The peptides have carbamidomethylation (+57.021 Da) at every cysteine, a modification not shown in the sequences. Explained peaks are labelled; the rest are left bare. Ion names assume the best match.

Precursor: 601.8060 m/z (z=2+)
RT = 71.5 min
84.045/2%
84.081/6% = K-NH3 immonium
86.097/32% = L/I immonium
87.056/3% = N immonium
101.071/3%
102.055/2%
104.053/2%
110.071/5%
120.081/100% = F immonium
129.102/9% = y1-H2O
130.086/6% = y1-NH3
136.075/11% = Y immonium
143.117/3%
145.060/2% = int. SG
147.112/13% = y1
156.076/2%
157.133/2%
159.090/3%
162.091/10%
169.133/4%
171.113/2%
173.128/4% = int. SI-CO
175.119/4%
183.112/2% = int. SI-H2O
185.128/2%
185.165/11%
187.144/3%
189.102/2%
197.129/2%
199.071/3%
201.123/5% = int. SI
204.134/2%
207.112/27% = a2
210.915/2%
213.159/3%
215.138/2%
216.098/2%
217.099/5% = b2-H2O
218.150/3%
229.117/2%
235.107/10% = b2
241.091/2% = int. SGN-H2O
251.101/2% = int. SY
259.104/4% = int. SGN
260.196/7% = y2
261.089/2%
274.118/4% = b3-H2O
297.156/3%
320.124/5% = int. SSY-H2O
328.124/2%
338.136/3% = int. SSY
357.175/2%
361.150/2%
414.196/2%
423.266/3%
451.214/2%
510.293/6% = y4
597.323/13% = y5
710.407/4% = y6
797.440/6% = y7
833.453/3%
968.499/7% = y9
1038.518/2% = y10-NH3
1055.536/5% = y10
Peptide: FSGNSISSYIK
Reliability: confident
Mods: none
Monoisotopic mass: 1201.5979 Da
Precursor mass error: -0.4 ppm
Matched intensity: 74%
Cleavages seen: 8 of 10
Precursor neutral mass: 1201.597 Da

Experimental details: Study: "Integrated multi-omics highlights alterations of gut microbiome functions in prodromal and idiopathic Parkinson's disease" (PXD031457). The sample: organism: human gut metagenome; material: feces. The peptides come from proteins digested with trypsin. Measured on Q Exactive HF.